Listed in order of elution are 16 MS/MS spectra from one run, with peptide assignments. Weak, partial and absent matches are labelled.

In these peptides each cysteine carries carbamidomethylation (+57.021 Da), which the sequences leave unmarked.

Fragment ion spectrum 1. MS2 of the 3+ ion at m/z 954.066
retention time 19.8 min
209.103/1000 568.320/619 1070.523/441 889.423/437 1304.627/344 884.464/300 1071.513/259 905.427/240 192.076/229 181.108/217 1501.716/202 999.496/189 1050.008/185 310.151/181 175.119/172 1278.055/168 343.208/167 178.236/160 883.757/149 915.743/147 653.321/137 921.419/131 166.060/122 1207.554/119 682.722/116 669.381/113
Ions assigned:
y_1: 175.12
y_3: 343.21
y_6: 568.32
y_9: 884.46
y_10: 999.50
y_11: 1070.52
y_13: 1304.63
b_2: 209.10
b_3: 310.15
y_15-H3PO4: 1501.72
a_2: 181.11
parent-H3PO4 3+: 921.42
Peptide matches:
1. AHTESCSCSLQQS(ph)PHADNTTPGAPAR 65%
2. AHTESCSCS(ph)LQQSPHADNTTPGAPAR 5%
3. AHTES(ph)CSCSLQQSPHADNTTPGAPAR 5%
4. AHTESCS(ph)CSLQQSPHADNTTPGAPAR 5%
The peaks do not settle the modification site.
Protein's organism: Mus musculus

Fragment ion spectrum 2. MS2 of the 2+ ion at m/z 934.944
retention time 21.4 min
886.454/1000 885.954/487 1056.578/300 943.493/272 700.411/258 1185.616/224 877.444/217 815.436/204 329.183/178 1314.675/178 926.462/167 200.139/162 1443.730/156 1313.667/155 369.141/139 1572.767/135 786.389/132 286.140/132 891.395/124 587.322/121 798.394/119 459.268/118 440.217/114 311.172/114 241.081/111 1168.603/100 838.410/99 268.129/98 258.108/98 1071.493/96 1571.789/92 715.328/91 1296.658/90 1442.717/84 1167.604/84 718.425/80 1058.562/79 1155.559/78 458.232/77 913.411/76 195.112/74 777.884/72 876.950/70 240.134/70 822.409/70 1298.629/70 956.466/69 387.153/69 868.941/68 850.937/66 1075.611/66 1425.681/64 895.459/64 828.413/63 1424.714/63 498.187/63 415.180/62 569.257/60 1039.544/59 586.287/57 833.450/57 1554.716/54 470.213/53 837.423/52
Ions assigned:
y_3: 470.21
y_6: 798.39
y_7: 913.41
b_2: 200.14
b_3: 329.18
b_4: 458.23
b_5: 586.29
b_6: 715.33
b_7: 828.41
b_8: 956.47
b_9: 1071.49
y_4-H3PO4: 459.27
y_5-H3PO4: 587.32
y_6-H3PO4: 700.41
y_7-H3PO4: 815.44
y_8-H3PO4: 943.49
y_9-H3PO4: 1056.58
y_10-H3PO4: 1185.62
y_11-H3PO4: 1313.67
y_12-H3PO4: 1442.72
y_13-H3PO4: 1571.79
y_13-H3PO4 2+: 786.39
b_3-H2O: 311.17
b_4-H2O: 440.22
b_5-NH3: 569.26
parent-H3PO4 2+: 885.95
int. EQ: 258.11
int. EEQ-H2O: 369.14
int. EEQ: 387.15
parent-H3PO4 2+ isotope: 886.45
y_11-H3PO4 isotope: 1314.68
Peptide matches:
1. AKEEQELQDIQSRS(ph)K 85%
2. AKEEQELQDIQS(ph)RSK 10%
The peaks do not settle the modification site.
Molecular formula: C73H126N23O32P | Cleavages seen: 9 of 14 | Protein's organism: Mus musculus | Order not shown by the fragments: A1-K2, I10-S12, R13-K15

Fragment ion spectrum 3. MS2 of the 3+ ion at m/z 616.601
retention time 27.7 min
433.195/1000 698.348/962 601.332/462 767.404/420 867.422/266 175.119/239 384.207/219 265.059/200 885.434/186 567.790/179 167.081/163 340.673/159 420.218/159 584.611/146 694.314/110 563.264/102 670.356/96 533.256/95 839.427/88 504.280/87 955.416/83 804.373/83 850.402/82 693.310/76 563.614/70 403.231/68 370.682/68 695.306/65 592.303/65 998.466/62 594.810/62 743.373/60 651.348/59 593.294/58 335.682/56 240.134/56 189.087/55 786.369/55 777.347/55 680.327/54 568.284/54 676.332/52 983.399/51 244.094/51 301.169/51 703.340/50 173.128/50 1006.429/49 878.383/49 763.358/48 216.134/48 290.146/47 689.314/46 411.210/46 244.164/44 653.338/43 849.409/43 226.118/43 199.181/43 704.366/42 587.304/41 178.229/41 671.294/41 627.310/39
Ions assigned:
y_1: 175.12
y_2: 290.15
y_3: 403.23
y_4: 504.28
y_5: 601.33
y_5 2+: 301.17
y_7 2+: 433.20
b_2: 189.09
b_5: 533.26
b_9: 983.40
y_6-H3PO4: 670.36
y_6-H3PO4 2+: 335.68
y_7-H3PO4: 767.40
y_7-H3PO4 2+: 384.21
b_7-H3PO4: 689.31
b_8-H3PO4: 786.37
b_9-H3PO4: 885.43
a_9: 955.42
int. SK: 216.13
int. S(ph)P: 265.06
Peptide matches:
1. TSSKESS(ph)PVPS(ph)PTLDR 80%
2. TSSKES(ph)SPVPS(ph)PTLDR 20%
The peaks do not settle the modification site.
Protein's organism: Mus musculus

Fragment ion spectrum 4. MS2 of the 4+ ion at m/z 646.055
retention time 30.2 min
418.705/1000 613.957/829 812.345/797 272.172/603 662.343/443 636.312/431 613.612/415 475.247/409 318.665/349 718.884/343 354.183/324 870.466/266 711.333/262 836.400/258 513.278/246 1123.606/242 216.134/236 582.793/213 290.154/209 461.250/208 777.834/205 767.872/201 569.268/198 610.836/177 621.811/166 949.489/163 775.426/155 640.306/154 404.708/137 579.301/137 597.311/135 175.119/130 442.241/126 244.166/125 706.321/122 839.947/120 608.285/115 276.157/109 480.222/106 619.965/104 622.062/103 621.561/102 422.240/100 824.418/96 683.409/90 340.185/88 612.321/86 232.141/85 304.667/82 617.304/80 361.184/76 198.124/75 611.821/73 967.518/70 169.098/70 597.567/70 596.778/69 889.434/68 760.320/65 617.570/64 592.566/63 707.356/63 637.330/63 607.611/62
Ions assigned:
y_1: 175.12
y_2: 272.17
y_13 2+: 760.32
b_4: 442.24
b_5: 579.30
b_5 2+: 290.15
b_6 2+: 318.67
b_7: 707.36
b_7 2+: 354.18
b_8: 836.40
b_8 2+: 418.71
b_9: 949.49
b_9 2+: 475.25
y_10-H3PO4 2+: 513.28
y_11-H3PO4 2+: 596.78
y_13-H3PO4 2+: 711.33
y_14-H3PO4 2+: 767.87
y_15-H3PO4 2+: 824.42
parent-H3PO4 4+: 621.56
parent-H3PO4 4+ isotope: 621.81
parent-H3PO4 4+ 2nd isotope: 622.06
Peptide matches:
1. ARVDHGAEIITQS(ph)PSRSSVAS(ph)PR 80%
2. ARVDHGAEIITQS(ph)PS(ph)RSSVASPR 5%
3. another sequence or form 15%
The peaks do not settle the modification site.
Protein's organism: Mus musculus

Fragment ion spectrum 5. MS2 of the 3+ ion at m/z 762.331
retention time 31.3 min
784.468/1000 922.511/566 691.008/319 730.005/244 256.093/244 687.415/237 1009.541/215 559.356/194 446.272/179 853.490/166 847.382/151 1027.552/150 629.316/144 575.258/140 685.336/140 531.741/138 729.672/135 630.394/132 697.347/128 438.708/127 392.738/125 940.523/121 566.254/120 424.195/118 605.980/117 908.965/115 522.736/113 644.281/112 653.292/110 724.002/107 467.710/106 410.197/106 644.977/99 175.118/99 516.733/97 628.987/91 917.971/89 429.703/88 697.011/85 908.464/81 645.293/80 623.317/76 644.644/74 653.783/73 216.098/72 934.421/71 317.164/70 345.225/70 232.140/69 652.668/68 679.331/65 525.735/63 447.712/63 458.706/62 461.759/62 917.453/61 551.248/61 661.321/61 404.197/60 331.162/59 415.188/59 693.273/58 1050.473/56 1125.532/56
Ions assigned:
y_1: 175.12
y_2: 232.14
y_3: 345.23
y_4: 446.27
y_5: 559.36
y_6: 630.39
y_7: 687.42
y_8: 784.47
y_8 2+: 392.74
y_11: 1125.53
y_19 3+: 644.64
y_9-H3PO4: 853.49
y_10-H3PO4: 940.52
y_11-H3PO4: 1027.55
b_3-H3PO4: 256.09
b_9-H3PO4: 847.38
b_9-H3PO4 2+: 424.20
b_10-H3PO4: 934.42
b_10-H3PO4 2+: 467.71
b_11-H3PO4 2+: 531.74
b_12-H3PO4 2+: 575.26
parent-H3PO4 3+: 729.67
int. SQ: 216.10
y_19 3+ isotope: 644.98
parent-H3PO4 3+ isotope: 730.01
Peptide matches:
1. DAS(ph)PGRGSHSQSSS(ph)PGALTLGR 80%
2. DASPGRGS(ph)HSQSSS(ph)PGALTLGR 15%
The peaks do not settle the modification site.
Protein's organism: Mus musculus

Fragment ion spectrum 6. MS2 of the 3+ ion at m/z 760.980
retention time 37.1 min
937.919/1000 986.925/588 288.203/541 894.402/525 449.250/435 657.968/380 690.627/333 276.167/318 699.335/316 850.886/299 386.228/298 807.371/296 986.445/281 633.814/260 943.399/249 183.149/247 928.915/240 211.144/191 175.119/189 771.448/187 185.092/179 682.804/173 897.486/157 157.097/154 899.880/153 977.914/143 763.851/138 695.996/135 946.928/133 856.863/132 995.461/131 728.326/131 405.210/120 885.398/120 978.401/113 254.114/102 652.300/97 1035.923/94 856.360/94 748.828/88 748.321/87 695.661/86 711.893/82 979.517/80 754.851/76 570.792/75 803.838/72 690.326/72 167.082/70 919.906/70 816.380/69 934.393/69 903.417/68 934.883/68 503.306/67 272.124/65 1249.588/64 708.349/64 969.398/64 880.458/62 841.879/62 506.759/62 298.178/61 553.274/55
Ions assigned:
y_1: 175.12
y_2: 276.17
y_3: 405.21
y_6: 771.45
y_6 2+: 386.23
y_8: 995.46
b_2: 211.14
b_3: 298.18
y_8-H3PO4: 897.49
y_8-H3PO4 2+: 449.25
y_9-H3PO4 2+: 506.76
y_10-H3PO4 2+: 570.79
y_12-H3PO4 2+: 682.80
y_13-H3PO4 2+: 748.32
y_15-H3PO4 2+: 856.36
y_16-H3PO4 2+: 899.88
y_17-H3PO4 2+: 943.40
a_2: 183.15
parent-H3PO4 3+: 728.33
int. PSS-H2O: 254.11
int. PSS: 272.12
y_13-H3PO4 2+ isotope: 748.83
y_15-H3PO4 2+ isotope: 856.86
Peptide matches:
1. LPSSSSEMGS(ph)QDGS(ph)PLRETR 98%
Molecular formula: C84H143N27O41P2S | Cleavages seen: 7 of 19 | Protein's organism: Mus musculus | Order not shown by the fragments: L1-P2, S4-D12, G13-S14, P15-R17

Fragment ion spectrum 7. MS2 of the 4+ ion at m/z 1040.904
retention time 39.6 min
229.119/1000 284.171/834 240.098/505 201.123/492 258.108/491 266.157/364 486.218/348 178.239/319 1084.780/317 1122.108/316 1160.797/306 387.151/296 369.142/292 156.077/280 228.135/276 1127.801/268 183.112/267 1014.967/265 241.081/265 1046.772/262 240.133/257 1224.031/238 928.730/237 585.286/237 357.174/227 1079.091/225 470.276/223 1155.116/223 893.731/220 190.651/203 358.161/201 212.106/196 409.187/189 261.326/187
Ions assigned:
y_2: 284.17
y_4: 470.28
y_21 2+: 1224.03
b_2: 229.12
b_3: 358.16
b_4: 486.22
b_5: 585.29
a_2: 201.12
int. EEQ-H2O: 369.14
int. EEQ: 387.15
Peptide matches:
1. VEEQVEDS(ph)DDEEDDDSHDDEEERESTIAS(ph)PVSVHK 20%
2. VEEQVEDSDDEEDDDS(ph)HDDEEERESTIAS(ph)PVSVHK 10%
3. VEEQVEDSDDEEDDDSHDDEEERES(ph)TIAS(ph)PVSVHK 5%
4. another sequence or form 65%
The peaks do not settle the modification site.

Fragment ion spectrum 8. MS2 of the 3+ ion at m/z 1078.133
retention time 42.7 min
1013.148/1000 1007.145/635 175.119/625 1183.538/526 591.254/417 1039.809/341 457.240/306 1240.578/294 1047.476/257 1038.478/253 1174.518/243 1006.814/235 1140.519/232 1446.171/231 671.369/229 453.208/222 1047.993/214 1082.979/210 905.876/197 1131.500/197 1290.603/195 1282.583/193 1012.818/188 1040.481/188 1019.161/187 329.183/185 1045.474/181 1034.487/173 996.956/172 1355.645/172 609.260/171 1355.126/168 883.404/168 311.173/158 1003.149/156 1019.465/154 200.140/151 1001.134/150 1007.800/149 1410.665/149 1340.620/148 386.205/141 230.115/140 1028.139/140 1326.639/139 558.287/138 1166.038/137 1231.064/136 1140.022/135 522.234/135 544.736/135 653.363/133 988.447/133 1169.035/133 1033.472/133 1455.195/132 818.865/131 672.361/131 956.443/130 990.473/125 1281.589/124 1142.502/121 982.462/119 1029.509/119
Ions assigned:
y_1: 175.12
y_3: 453.21
b_2: 200.14
b_3: 329.18
b_4: 386.21
b_5: 457.24
b_6: 558.29
b_7: 671.37
y_4-H3PO4: 522.23
y_5-H3PO4: 609.26
y_9-H3PO4 2+: 544.74
b_3-H2O: 311.17
b_7-H2O: 653.36
parent-H3PO4 3+: 1045.47
int. GAT: 230.12
Peptide matches:
1. KAEGATLSNATGAVESTSQAGDRGS(ph)VSS(ph)YDR 35%
2. KAEGATLS(ph)NATGAVESTSQAGDRGSVSS(ph)YDR 10%
3. KAEGATLSNATGAVESTS(ph)QAGDRGSVSS(ph)YDR 10%
4. KAEGATLSNATGAVES(ph)TSQAGDRGSVSS(ph)YDR 10%
5. another sequence or form 35%
The peaks do not settle the modification site.

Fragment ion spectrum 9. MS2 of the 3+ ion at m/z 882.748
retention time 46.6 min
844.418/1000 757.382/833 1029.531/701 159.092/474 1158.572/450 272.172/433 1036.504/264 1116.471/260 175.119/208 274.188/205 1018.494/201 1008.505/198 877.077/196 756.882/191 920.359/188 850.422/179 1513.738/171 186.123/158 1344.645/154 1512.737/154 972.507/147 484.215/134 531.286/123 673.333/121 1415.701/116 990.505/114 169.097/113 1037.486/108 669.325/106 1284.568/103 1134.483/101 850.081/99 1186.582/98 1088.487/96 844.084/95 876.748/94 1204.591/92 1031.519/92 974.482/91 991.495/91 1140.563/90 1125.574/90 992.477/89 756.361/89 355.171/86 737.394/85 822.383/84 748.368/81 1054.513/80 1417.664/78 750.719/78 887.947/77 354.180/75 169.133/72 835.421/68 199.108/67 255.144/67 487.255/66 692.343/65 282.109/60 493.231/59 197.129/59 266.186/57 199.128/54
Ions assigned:
y_1: 175.12
y_2: 274.19
y_4: 531.29
y_6: 757.38
y_7: 844.42
y_8: 972.51
y_9: 1029.53
y_10: 1158.57
y_11: 1344.65
y_12: 1415.70
y_13: 1512.74
y_13 2+: 756.88
b_10: 1134.48
y_10-H2O: 1140.56
y_13-NH3 2+: 748.37
b_8-H2O: 920.36
b_10-H3PO4: 1036.50
b_10-H2O: 1116.47
b_12-H3PO4: 1204.59
b_12-H2O: 1284.57
parent-H3PO4 3+: 850.08
parent-H2O 3+: 876.75
parent-NH3 3+: 877.08
int. PA: 169.10
int. PV-CO: 169.13
int. GK: 186.12
int. PV: 197.13
int. PT: 199.11
int. PAWE: 484.22
imm(W): 159.09
parent-H3PO4 3+ isotope: 850.42
y_13 isotope: 1513.74
Peptide matches:
1. ETS(ph)PTRGEPVPAWEGKSPEQEVR 65%
2. ET(ph)SPTRGEPVPAWEGKSPEQEVR 20%
3. ETSPT(ph)RGEPVPAWEGKSPEQEVR 15%
The peaks do not settle the modification site.
Protein's organism: Mus musculus

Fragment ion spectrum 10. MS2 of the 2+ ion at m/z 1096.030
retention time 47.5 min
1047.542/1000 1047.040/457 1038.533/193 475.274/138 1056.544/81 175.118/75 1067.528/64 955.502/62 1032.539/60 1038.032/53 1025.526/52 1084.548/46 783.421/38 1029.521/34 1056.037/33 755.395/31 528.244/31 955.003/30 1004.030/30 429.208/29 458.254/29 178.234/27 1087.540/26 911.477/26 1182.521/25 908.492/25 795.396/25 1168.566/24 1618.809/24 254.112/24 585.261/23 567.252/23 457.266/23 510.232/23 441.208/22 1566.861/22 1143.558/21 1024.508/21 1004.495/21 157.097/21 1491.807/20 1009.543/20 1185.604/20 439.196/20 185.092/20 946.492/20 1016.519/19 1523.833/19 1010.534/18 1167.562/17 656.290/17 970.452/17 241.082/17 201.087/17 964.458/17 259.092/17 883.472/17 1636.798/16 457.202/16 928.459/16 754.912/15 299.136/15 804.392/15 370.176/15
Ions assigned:
y_1: 175.12
y_4: 475.27
y_10: 1182.52
b_2: 185.09
b_6: 457.20
b_7: 528.24
b_8: 585.26
b_10: 795.40
b_11: 908.49
b_12: 1009.54
y_4-H2O: 457.27
y_4-NH3: 458.25
y_10-H3PO4: 1084.55
y_11-H3PO4: 1185.60
y_14-H3PO4 2+: 754.91
y_15-H3PO4 2+: 783.42
y_19-H3PO4 2+: 911.48
y_20-H3PO4 2+: 955.00
b_3-H2O: 254.11
b_6-H2O: 439.20
b_7-H2O: 510.23
b_8-H2O: 567.25
b_18-H3PO4: 1618.81
a_2: 157.10
a_6: 429.21
parent-H3PO4 2+: 1047.04
int. PSGG: 299.14
int. PSGGAA: 441.21
y_20-H3PO4 2+ isotope: 955.50
parent-H3PO4 2+ isotope: 1047.54
Peptide matches:
1. SPSGGAAGPLLTPSQS(ph)LDGSRR 50%
2. SPSGGAAGPLLTPS(ph)QSLDGSRR 35%
The peaks do not settle the modification site.
Protein's organism: Mus musculus

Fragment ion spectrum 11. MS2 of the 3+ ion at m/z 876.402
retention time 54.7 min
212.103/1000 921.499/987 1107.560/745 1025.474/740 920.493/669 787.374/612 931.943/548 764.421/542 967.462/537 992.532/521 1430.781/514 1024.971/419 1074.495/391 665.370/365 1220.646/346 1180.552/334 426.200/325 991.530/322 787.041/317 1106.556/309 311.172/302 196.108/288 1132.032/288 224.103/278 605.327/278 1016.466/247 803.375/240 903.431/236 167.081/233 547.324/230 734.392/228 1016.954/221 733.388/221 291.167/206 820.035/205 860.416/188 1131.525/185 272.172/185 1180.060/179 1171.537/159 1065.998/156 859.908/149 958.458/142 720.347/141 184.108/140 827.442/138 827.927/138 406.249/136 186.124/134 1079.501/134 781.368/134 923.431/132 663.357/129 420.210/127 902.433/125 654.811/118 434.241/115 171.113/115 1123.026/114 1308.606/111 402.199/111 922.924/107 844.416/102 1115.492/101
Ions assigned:
y_3: 291.17
y_4: 420.21
y_6: 605.33
y_7: 720.35
y_12: 1308.61
y_12 2+: 654.81
b_2: 171.11
y_2-H2O: 186.12
y_4-H2O: 402.20
y_15-H3PO4 2+: 803.38
y_16-H3PO4 2+: 859.91
y_17-H3PO4 2+: 903.43
y_18-H3PO4 2+: 931.94
y_19-H3PO4 2+: 967.46
y_20-H3PO4 2+: 1024.97
y_22-H3PO4 2+: 1131.53
y_23-H3PO4 2+: 1180.06
int. VPN: 311.17
int. PNVD: 426.20
y_16-H3PO4 2+ isotope: 860.42
y_20-H3PO4 2+ isotope: 1025.47
y_22-H3PO4 2+ isotope: 1132.03
y_23-H3PO4 2+ isotope: 1180.55
Peptide matches:
1. AVPNVDAGSIIS(ph)DTERSDDGKESGK 98%
Molecular formula: C103H172N31O47P | Cleavages seen: 6 of 24 | Protein's organism: Mus musculus | Order not shown by the fragments: A1-V2, P3-D13, T14-D18, G20-K21, S23-K25

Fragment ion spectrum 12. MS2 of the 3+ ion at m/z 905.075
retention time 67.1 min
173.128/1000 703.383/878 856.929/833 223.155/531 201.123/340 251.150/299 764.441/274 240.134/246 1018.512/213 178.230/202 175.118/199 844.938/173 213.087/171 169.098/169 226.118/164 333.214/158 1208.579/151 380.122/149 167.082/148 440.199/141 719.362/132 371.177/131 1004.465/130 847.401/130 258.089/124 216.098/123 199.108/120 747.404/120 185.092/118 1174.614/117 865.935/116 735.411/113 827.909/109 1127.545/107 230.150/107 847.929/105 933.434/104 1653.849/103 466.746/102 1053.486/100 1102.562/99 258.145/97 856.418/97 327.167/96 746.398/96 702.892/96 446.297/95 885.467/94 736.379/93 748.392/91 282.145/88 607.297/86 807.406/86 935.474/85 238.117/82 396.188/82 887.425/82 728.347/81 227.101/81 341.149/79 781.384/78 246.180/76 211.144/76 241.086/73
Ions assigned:
y_2: 246.18
y_3: 333.21
y_4: 446.30
y_6: 703.38
y_9: 1018.51
b_2: 201.12
y_16-H3PO4 2+: 844.94
b_4-H3PO4: 327.17
a_2: 173.13
int. GVT-H2O: 240.13
int. GVT: 258.15
int. IPC: 371.18
Peptide matches:
1. SLS(ph)GSTNTVSS(ph)EGVTKDSIPCLSVK 10%
2. SLS(ph)GSTNTVS(ph)SEGVTKDSIPCLSVK 10%
3. SLSGS(ph)TNTVSS(ph)EGVTKDSIPCLSVK 5%
4. SLSGS(ph)TNTVS(ph)SEGVTKDSIPCLSVK 5%
5. another sequence or form 70%
The peaks do not settle the modification site.

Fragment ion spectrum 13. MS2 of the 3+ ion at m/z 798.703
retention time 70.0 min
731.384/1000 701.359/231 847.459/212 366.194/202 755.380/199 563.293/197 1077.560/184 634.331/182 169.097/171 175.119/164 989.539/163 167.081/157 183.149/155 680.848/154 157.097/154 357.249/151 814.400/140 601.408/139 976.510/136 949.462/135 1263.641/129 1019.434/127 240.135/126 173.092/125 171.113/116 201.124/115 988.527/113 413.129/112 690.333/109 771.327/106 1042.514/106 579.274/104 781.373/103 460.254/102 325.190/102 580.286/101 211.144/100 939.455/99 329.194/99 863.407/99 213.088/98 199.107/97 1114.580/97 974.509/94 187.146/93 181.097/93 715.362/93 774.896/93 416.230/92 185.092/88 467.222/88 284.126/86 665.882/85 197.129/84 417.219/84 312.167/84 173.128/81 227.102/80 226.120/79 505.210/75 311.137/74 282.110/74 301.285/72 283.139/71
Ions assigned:
y_1: 175.12
y_3: 329.19
y_4: 416.23
y_5: 563.29
y_6: 634.33
y_7: 731.38
y_7 2+: 366.19
y_10: 988.53
b_2: 173.09
y_3-NH3: 312.17
Peptide matches:
1. TANSS(ph)PVHFAEGQSGLPAFSPGR 70%
2. TANS(ph)SPVHFAEGQSGLPAFSPGR 15%
3. another sequence or form 15%
The peaks do not settle the modification site.
Protein's organism: Mus musculus

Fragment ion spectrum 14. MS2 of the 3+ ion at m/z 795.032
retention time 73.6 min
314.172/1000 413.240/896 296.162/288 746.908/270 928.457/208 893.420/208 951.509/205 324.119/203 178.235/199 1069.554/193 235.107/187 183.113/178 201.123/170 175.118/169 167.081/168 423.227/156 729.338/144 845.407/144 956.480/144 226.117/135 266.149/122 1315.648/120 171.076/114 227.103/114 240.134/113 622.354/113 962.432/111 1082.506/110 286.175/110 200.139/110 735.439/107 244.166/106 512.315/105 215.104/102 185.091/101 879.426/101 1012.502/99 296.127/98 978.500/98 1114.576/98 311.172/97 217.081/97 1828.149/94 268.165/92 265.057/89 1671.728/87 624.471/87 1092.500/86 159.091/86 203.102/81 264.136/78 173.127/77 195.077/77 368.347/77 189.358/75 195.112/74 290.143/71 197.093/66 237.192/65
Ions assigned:
y_3: 423.23
y_5: 622.35
y_6: 735.44
y_8: 951.51
y_9: 1114.58
y_11: 1315.65
b_2: 201.12
y_15-H3PO4 2+: 879.43
b_2-H2O: 183.11
a_2: 173.13
Peptide matches:
1. LSTEPS(ph)PEFSNYSEIAKFEK 85%
2. another sequence or form 15%
Molecular formula: C104H156N23O39P | Cleavages seen: 7 of 19 | Protein's organism: Mus musculus | Order not shown by the fragments: L1-S2, T3-F9, S10-N11, S13-E14, A16-K17, F18-K20

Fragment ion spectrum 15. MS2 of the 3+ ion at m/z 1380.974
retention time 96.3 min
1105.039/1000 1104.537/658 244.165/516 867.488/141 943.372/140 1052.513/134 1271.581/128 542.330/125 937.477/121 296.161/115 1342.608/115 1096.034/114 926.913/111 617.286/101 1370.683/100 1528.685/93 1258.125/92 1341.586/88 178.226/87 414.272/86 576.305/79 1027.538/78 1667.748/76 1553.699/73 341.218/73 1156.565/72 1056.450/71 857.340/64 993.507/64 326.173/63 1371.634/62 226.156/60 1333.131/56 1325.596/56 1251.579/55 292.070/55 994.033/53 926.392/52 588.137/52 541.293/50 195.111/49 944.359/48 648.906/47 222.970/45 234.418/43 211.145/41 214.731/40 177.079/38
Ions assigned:
y_2: 244.17
y_4: 414.27
y_5: 542.33
y_8: 867.49
y_9: 1027.54
y_10: 1156.57
y_11: 1271.58
y_12: 1370.68
y_20 2+: 1104.54
y_23 2+: 1258.13
y_2-H2O: 226.16
y_20-NH3 2+: 1096.03
y_25-NH3 2+: 1371.63
b_15-H3PO4: 1528.69
int. PPT: 296.16
int. PLD: 326.17
y_20 2+ isotope: 1105.04
Peptide matches:
1. ASNS(ph)LISGLSQDEEDPPLPPTPMNSLVDECPLDQGLPK 35%
2. ASNSLIS(ph)GLSQDEEDPPLPPTPMNSLVDECPLDQGLPK 30%
3. AS(ph)NSLISGLSQDEEDPPLPPTPMNSLVDECPLDQGLPK 10%
4. ASNSLISGLS(ph)QDEEDPPLPPTPMNSLVDECPLDQGLPK 10%
The peaks do not settle the modification site.
Protein's organism: Mus musculus

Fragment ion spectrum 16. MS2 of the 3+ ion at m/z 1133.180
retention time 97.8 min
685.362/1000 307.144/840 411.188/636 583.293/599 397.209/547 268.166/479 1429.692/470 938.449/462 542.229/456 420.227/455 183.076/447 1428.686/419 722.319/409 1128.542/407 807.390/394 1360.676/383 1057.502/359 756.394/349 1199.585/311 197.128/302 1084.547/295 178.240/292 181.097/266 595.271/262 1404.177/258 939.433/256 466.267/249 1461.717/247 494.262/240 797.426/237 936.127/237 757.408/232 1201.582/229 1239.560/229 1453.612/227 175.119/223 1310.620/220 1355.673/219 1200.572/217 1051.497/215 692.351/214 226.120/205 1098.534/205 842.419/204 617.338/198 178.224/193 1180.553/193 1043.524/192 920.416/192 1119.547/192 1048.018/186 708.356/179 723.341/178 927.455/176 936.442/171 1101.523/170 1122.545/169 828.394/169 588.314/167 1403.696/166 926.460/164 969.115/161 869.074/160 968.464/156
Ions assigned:
y_2: 307.14
y_3: 420.23
y_4: 583.29
y_6: 797.43
y_7: 926.46
y_8: 1057.50
y_9: 1128.54
y_10: 1199.59
y_12: 1428.69
y_11-NH3: 1310.62
b_2-H2O: 183.08
b_4-H3PO4: 397.21
b_5-H3PO4: 494.26
b_7-H3PO4: 692.35
b_8-H3PO4: 807.39
b_17-H3PO4 2+: 936.44
int. PPTD: 411.19
int. PPTDM: 542.23
y_12 isotope: 1429.69
Peptide matches:
1. (ac)-SALT(ph)PPTDMPT(ph)PTTDKITQAAMETIYLCK 50%
2. (ac)-SALT(ph)PPTDMPTPT(ph)TDKITQAAMETIYLCK 15%
3. (ac)-SALT(ph)PPTDMPTPTT(ph)DKITQAAMETIYLCK 10%
4. another sequence or form 25%
The peaks do not settle the modification site.

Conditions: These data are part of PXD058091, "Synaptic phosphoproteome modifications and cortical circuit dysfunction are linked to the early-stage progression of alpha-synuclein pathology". Source organism: Mus musculus. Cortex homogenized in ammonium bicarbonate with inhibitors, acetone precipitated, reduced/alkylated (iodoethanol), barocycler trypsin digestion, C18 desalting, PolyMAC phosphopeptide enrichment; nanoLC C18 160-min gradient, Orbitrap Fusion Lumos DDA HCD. Sample details: strain: C57; material: sensorimotor cortex homogenate; treatment: monomeric alpha-synuclein (control); time: 3 months post-injection; extract: phosphopeptide enrichment (PolyMAC). The digesting enzyme was trypsin. Instrument = Orbitrap Fusion Lumos; fragmentation = HCD.